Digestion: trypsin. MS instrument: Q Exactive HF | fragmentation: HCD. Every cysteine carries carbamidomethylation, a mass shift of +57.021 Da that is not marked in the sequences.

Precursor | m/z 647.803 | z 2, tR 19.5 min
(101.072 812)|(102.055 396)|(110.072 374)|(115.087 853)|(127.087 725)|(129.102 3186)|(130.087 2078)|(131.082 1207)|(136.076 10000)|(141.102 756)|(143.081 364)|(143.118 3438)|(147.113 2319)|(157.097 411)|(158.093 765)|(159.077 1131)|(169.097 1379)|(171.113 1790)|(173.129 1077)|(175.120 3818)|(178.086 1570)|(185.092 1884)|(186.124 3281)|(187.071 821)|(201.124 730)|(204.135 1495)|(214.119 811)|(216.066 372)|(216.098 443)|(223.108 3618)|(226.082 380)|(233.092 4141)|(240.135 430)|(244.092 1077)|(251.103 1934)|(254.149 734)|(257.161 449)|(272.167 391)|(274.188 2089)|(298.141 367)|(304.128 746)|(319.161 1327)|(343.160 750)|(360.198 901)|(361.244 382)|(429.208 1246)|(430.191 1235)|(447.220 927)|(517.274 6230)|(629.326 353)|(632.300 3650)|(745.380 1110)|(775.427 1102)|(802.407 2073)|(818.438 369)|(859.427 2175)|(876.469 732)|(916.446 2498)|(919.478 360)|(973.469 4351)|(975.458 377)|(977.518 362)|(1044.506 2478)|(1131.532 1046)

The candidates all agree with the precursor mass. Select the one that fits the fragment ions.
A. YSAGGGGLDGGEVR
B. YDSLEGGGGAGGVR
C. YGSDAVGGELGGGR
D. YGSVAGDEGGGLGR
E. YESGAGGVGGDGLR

Option A.

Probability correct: 0.99
Annotated peaks:
  136.076 immonium Y
  517.274 y5
  973.469 y11
  233.092 b2-H2O
  175.120 y1
  632.300 y6
  223.108 a2
  143.118 int. GL-CO
  916.446 y10
  1044.506 y12
  859.427 y9
  274.188 y2
  802.407 y8
  251.103 b2
  171.113 int. GL
  131.082 int. SA-CO
  159.077 int. SA
  745.380 y7
  244.092 int. GGE
  1131.532 y13
  187.071 int. GE
  158.093 y1-NH3
  343.160 int. GGLD
  304.128 b3-H2O
  257.161 y2-NH3
  216.098 int. SAG
  102.055 immonium E
  226.082 int. GGE-H2O